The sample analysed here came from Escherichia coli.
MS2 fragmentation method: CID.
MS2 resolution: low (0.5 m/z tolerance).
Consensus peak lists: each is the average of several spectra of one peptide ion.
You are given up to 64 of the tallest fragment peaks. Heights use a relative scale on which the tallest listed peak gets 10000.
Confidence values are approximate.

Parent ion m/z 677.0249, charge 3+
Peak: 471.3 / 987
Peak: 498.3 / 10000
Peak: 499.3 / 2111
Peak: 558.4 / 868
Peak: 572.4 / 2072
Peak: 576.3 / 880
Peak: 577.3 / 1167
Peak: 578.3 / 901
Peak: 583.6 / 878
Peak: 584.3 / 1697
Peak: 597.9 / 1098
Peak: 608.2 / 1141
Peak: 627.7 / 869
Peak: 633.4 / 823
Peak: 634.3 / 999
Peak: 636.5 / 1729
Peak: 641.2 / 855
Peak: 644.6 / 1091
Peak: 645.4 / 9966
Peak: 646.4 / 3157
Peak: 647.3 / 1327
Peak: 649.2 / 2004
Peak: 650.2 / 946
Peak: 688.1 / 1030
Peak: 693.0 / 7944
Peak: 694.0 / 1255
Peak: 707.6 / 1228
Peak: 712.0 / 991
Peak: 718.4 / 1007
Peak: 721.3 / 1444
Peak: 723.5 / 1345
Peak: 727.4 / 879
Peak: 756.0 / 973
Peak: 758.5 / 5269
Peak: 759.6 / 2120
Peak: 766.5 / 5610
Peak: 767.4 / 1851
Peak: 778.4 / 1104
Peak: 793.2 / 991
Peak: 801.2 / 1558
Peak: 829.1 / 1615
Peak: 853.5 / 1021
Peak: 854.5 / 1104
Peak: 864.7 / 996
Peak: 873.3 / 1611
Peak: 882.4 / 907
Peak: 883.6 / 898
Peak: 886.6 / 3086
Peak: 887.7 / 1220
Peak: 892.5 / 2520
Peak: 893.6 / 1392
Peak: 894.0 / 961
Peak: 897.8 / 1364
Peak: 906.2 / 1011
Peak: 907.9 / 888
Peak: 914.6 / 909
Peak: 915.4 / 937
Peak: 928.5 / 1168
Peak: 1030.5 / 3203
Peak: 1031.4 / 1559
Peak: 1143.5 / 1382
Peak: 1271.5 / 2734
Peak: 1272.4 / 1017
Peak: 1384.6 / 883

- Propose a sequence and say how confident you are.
  AVNGELSEDDIQLFPLLR
Estimated probability: 99%
Other possibilities: n/a

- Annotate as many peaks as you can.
  471.3  b5
498.3  y4
499.3  y4 13C
572.4  b11^2
584.3  b6
636.5  b12^2
645.4  y5
646.4  y5 13C
693.0  b13^2
723.5  y12^2
758.5  y6
759.6  y6 13C
766.5  b14^2
873.3  y15^2
886.6  y7
887.7  y7 13C
915.4  b9
1030.5  b10
1031.4  b10 13C
1143.5  b11
1271.5  b12
1272.4  b12 13C
1384.6  b13